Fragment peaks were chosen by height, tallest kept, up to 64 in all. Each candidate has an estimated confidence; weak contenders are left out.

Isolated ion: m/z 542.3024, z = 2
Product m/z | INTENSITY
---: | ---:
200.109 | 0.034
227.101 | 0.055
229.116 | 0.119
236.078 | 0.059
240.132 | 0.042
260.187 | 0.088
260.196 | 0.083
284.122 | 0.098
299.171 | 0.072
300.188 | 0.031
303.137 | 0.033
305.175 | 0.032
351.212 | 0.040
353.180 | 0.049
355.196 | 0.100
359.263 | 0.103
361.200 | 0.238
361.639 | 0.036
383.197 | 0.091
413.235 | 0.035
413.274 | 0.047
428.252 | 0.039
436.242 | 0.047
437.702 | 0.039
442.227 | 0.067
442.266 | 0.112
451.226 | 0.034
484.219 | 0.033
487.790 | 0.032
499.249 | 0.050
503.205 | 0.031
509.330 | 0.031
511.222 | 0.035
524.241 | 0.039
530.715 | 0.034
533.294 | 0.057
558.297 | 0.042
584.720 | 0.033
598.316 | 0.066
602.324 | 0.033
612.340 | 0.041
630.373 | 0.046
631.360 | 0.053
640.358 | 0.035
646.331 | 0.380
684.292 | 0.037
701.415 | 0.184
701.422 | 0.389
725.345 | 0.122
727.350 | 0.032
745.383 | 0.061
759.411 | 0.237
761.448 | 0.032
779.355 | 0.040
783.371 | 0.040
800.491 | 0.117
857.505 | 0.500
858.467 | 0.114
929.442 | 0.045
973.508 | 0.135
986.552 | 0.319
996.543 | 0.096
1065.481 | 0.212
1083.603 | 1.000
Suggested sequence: PEGVAAAEVLK
Match confidence: almost certain
Mods: none; Molecular formula: C48H82N12O16; Error: -6.4 ppm; Protein match: Oligopeptide transporter (CCNA_02729, A0A0H3CBB6); Residues: 136-146; Species: Caulobacter vibrioides; Neutral mass: 1082.590 Da; Termini: one end was not made by the enzyme; Residues the ladder does not order: A6-E8, L10-K11
Peak annotations:
ion	m/z
y2 +LK	260.196
y3 +V	359.263
y6 +AAE	630.373
y7 +A	701.422
y7++	351.212
y8 +V	800.491
y9 +G	857.505
y10 +E	986.552
b2 +PE	227.101
b3 +G	284.122
b4 +V	383.197
b8	725.345
a4	355.196
p-H2O++	533.294
p	1083.603
int(GVAA)	299.171
int(AEVL)	413.235

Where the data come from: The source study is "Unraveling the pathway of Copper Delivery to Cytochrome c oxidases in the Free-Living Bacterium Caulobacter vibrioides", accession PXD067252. organism=Caulobacter vibrioides NA1000. Experimental condition: strain: NA1000; material: whole cells. The digestion used trypsin. Source instrument: timsTOF Pro.